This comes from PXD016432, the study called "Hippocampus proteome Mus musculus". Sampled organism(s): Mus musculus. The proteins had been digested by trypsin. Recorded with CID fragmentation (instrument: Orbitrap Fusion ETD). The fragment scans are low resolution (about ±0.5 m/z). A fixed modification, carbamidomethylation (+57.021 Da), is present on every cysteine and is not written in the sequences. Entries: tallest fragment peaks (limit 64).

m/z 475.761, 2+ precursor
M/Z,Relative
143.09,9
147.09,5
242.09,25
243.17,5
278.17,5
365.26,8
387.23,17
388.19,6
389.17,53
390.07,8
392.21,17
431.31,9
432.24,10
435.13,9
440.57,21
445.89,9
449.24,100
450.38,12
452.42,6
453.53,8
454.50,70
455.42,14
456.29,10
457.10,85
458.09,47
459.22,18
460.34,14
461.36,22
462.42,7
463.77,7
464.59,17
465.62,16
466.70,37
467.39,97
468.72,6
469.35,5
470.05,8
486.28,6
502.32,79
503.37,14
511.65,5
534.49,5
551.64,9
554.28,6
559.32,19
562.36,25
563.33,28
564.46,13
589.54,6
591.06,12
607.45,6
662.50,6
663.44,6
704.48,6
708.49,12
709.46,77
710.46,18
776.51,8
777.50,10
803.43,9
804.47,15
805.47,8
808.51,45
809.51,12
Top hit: [Carbamyl]-VVFLGNMK
P(correct): 90%
Mods: carbamylation on the N-terminus; Calculated mass: 949.5055 Da; Explained intensity: 46%; Backbone bonds with an ion: 7 of 7; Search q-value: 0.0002; Observed mass: 949.507 Da; Order not shown by the fragments: none
Annotation:
mz,ion
143.09,b(1)
147.09,y(1)
242.09,b(2)
278.17,y(2)
389.17,b(3)
390.07,b(3) M+1
392.21,y(3)
432.24,y(4)-NH3
449.24,y(4)
450.38,y(4) M+1
466.70,prec-H2O++
502.32,b(4)
503.37,b(4) M+1
559.32,b(5)
562.36,y(5)
709.46,y(6)
710.46,y(6) M+1
804.47,b(7)
805.47,b(7) M+1
808.51,y(7)
809.51,y(7) M+1